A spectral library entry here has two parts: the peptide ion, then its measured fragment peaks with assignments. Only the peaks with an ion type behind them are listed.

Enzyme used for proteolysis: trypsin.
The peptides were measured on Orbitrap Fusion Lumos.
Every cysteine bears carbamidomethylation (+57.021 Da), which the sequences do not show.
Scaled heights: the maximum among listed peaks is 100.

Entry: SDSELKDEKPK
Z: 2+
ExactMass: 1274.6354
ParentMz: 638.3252
ions:
  129.102: 29  # y1-H2O
  130.087: 4  # y1-NH3
  147.112: 9  # y1
  175.070: 5  # a2
  203.066: 11  # b2
  217.082: 6  # internal SE
  226.154: 10  # y2-H2O
  242.184: 5  # internal LK
  244.165: 42  # y2
  272.088: 5  # b3-H2O
  290.098: 8  # b3
  330.167: 4  # internal SEL
  401.130: 11  # b4-H2O
  419.141: 13  # b4
  528.290: 8  # y9-H2O++
  532.223: 6  # b5
  616.331: 9  # y5
  744.424: 13  # y6
  775.344: 5  # b7
  857.511: 9  # y7
  904.394: 6  # b8
  1032.474: 16  # b9
  1073.581: 27  # y9
  1275.641: 100  # parent
Match probability: 99%

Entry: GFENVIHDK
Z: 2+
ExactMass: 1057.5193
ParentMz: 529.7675
ions:
  102.055: 6  # imm. E
  110.071: 8  # imm. H
  120.081: 40  # imm. F
  129.102: 5  # y1-H2O
  147.112: 8  # y1
  177.102: 100  # a2
  205.097: 26  # b2
  244.093: 5  # internal EN
  251.150: 7  # internal IH
  253.093: 11  # internal HD
  262.139: 18  # y2
  325.149: 10  # internal ENV-H2O
  343.159: 5  # internal ENV
  366.177: 5  # internal IHD
  381.187: 6  # y3-H2O
  399.198: 45  # y3
  427.722: 4  # y7++
  448.178: 4  # b4
  464.262: 4  # internal NVIH
  512.283: 30  # y4
  611.350: 15  # y5
  725.393: 38  # y6
  836.423: 27  # y7-H2O
  837.412: 12  # y7-NH3
  854.435: 47  # y7
  1001.503: 6  # y8
  1058.526: 14  # parent
Match probability: 99%

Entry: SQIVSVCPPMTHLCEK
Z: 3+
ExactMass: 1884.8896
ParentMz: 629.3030
ions:
  133.043: 10  # imm. C(cam)
  159.113: 4  # internal VS-CO
  185.165: 5  # internal IV-CO
  187.107: 4  # internal VS
  199.071: 4  # b2-NH3
  213.159: 4  # internal IV
  216.098: 48  # b2
  260.104: 4  # internal VC
  329.181: 10  # b3
  347.138: 5  # internal SVC
  686.324: 5  # y5
  787.376: 5  # y6
  918.411: 4  # y7
  1015.468: 28  # y8
  1094.508: 4  # y9-H2O
  1112.520: 100  # y9
  1255.532: 7  # y10-NH3
  1272.551: 26  # y10
  1458.649: 6  # y12
Match probability: 99%

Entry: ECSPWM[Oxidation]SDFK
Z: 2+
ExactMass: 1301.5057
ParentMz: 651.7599
ions:
  102.054: 8  # a1
  120.080: 6  # imm. F
  129.102: 19  # y1-H2O
  130.086: 7  # y1-NH3
  147.113: 23  # y1
  159.091: 7  # imm. W
  256.144: 10  # internal PW-CO
  262.085: 6  # a2
  272.069: 28  # b2-H2O
  284.138: 15  # internal PW
  290.080: 18  # b2
  294.181: 52  # y2
  359.103: 6  # b3-H2O
  409.209: 6  # y3
  496.239: 24  # y4
  579.278: 21  # y5-CH4SO
  643.275: 28  # y5
  765.359: 19  # y6-CH4SO
  829.355: 31  # y6
  862.407: 56  # y7-CH4SO
  926.404: 100  # y7
  949.439: 40  # y8-CH4SO
  1013.440: 25  # y8
Match probability: 99%